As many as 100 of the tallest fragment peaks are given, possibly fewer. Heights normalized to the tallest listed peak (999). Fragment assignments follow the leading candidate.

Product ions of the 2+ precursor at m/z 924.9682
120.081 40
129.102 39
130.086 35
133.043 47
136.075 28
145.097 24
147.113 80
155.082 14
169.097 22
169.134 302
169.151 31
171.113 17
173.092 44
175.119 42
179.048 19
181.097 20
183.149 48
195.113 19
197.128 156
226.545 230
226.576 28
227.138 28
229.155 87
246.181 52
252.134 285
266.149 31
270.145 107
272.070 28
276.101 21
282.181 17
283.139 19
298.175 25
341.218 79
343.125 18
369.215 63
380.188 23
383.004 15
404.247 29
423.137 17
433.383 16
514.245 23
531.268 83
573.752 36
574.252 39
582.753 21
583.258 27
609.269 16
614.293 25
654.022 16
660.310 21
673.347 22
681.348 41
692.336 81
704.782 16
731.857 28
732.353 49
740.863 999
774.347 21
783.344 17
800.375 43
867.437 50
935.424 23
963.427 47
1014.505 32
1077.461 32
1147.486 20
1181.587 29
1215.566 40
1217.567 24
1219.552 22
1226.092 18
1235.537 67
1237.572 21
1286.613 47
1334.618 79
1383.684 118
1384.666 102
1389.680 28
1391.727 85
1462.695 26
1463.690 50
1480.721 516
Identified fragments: 147.113 y1; 246.181 y2; 404.247 y4; 681.348 y6; 867.437 y7; 1014.505 y8; 1215.566 y10; 1286.613 y11; 1383.684 y12; 692.336 y12++; 1480.721 y13; 740.863 y13++; 173.092 b2; 270.145 b3; 369.215 b4; 129.102 y1-H2O; 130.086 y1-NH3; 229.155 y2-NH3; 1462.695 y13-H2O; 1463.690 y13-NH3; 731.857 y13-H2O++; 732.353 y13-NH3++; 155.082 b2-H2O; 252.134 b3-H2O; 145.097 a2; 341.218 a4; 169.097 internal PA; 169.134 internal PV-CO; 171.113 internal AV; 195.113 internal PP; 197.128 internal PV; 266.149 internal PPA; 283.139 internal PAN; 298.175 internal TPV; 614.293 internal PPANSF; 120.081 imm(F); 136.075 imm(Y)
Matches:
1. ATPVPPANSFWYNSAVK 0.99
Elemental formula: C87H125N21O24; Monoisotopic mass: 1847.9206 Da; Precursor error: +0.7 ppm; Protein match: ABC transporter substrate-binding protein (CBS1_04840, A0ABX5QRL8); Residues: 364-380; Species: Fervidobacterium changbaicum; Peptide ends: one end was not made by the enzyme

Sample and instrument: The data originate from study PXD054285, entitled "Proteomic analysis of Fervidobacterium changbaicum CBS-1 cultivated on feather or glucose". Material from Fervidobacterium changbaicum was analysed. Sample conditions: strain: CBS-1; genome: CP026721. Proteolysis: trypsin. MS used: Orbitrap Exploris 480.